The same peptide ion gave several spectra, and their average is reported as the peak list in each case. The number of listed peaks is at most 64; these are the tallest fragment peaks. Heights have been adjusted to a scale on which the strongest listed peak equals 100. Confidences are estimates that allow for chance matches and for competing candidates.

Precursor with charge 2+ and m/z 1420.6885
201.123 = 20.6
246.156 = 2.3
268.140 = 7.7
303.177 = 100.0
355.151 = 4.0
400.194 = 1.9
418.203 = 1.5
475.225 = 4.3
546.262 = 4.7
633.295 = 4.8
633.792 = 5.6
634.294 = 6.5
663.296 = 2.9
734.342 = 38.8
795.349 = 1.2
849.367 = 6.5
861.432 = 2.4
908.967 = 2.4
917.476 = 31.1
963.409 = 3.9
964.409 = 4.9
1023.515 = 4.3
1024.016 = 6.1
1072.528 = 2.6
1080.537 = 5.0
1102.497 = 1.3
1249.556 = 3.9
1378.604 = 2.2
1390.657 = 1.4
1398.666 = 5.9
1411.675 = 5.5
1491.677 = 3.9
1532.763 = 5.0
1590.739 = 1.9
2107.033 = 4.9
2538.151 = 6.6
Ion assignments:
| m/z | ion |
|---|---|
| 303.177 | y3 |
| 734.342 | y8 |
| 917.476 | y17++ |
| 201.123 | b2 |
| 849.367 | y9 |
| 1024.016 | y19++ 13C |
| 1411.675 | p-H2O++ |
| 1080.537 | y20++ |
| 2107.033 | b18 |
| 633.295 | y7 |
| 546.262 | y6 |
| 1023.515 | y19++ |
| 475.225 | y5 |
| 963.409 | y10 |
| 1491.677 | y14-NH3 |
| 1249.556 | y12-NH3 |
| 663.296 | b6-H2O |
| 908.967 | y17-NH3++ |
| 246.156 | y2 |
| 1378.604 | y13-NH3 |
| 1590.739 | y15-NH3 |
| 400.194 | y4-H2O |
| 418.203 | y4 |
| 1102.497 | b10-H2O |
| 795.349 | b7 |
Proposed peptide: TVYSTENPDLLVLEFRNDTSAGDGAR
Confidence in the match: 0.99
Formula: C121H190N34O45
Monoisotopic mass: 2839.3624 Da
Bonds covered: 13 of 25
Protein: Phosphoribosylaminoimidazole-succinocarboxamide synthase (purC, P0A7D7)
Taxon: Escherichia coli
Order not shown by the fragments: T1-V2, Y3-E6, P8-D9, L10-R16, A25-R26

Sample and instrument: This one is from Escherichia coli. Precursors were fragmented using HCD.